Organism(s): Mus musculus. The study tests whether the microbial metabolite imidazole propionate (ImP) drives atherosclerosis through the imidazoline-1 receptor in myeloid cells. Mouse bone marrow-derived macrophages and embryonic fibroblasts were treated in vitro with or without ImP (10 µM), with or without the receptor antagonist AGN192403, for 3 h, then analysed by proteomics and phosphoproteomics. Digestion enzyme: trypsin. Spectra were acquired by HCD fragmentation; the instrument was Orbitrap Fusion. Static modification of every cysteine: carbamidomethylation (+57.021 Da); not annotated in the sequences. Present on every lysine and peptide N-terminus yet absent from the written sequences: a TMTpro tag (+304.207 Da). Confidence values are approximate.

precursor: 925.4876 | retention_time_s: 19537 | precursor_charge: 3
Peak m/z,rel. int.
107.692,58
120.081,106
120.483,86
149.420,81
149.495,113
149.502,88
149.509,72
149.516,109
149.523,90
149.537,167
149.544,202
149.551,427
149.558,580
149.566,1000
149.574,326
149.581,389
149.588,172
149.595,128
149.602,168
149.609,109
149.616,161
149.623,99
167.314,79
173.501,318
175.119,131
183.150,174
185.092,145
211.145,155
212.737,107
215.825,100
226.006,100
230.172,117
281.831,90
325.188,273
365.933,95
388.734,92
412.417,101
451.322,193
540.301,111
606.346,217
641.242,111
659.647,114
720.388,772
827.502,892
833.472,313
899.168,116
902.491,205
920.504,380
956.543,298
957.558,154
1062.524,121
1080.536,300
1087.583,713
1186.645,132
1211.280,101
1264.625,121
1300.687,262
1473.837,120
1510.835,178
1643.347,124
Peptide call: SVDNLSCPSPLNVMEPVTELIR
Probability correct: 99%
Elemental formula: C113[13C]7H201N29[15N]2O39S2
Monoisotopic mass: 2773.4315 Da
Error: +3.4 ppm
Matched intensity: 42%
Backbone bonds with an ion: 12 of 21
Fragment assignments:
175.12 → y1
325.19 → internal PLN
540.30 → internal PVTEL
606.35 → b3
720.39 → b4
827.50 → y7
833.47 → b5
902.49 → b6-H2O
920.50 → b6
956.54 → y8
1062.52 → b7-H2O
1080.54 → b7
1087.58 → y9
1186.65 → y10
1264.63 → b9
1300.69 → y11
1510.84 → y13